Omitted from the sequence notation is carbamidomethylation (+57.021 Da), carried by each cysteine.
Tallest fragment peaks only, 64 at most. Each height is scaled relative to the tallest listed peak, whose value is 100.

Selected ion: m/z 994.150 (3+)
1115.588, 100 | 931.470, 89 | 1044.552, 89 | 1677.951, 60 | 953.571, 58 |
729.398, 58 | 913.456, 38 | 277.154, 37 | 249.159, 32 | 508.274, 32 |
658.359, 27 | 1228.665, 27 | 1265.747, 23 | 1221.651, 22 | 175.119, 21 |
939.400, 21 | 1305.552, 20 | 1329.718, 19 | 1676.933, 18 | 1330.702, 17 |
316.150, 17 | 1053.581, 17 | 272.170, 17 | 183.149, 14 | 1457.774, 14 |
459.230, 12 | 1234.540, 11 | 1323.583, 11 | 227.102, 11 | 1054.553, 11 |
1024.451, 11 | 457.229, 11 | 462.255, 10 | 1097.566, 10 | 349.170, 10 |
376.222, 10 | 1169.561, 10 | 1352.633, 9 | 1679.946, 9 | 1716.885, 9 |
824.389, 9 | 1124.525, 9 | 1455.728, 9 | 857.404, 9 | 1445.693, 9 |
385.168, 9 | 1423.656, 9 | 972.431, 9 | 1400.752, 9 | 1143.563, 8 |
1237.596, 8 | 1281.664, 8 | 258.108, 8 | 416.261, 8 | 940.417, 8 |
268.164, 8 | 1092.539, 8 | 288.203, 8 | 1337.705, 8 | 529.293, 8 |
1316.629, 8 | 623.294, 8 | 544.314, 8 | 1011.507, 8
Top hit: IYVEGFDDPESAAEGATLALW[+15.9949]ANQQLR (75%)
Annotated peaks: 175.119 y(1), 227.102 int. PE, 249.159 a(2), 258.108 int. AEG, 277.154 b(2), 288.203 y(2), 376.222 b(3), 385.168 int. PESA, 416.261 y(3), 544.314 y(4), 658.359 y(5), 729.398 y(6), 824.389 b(7), 931.470 y(7), 939.400 b(8), 1044.552 y(8), 1115.588 y(9), 1228.665 y(10), 1234.540 b(11)-H2O, 1305.552 b(12)-H2O, 1323.583 b(12), 1329.718 y(11), 1352.633 y(25)++, 1400.752 y(12), 1457.774 y(13)

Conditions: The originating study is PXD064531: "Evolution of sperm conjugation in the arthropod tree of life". Conditions of this sample: organism: Cuerna striata; material: spermatostyles (pooled from several males); extract: SDS-PAGE gel slice, in-gel tryptic digest; fraction: gel slice 2. The digesting enzyme was trypsin. The mass spectrometer was Orbitrap Fusion Lumos.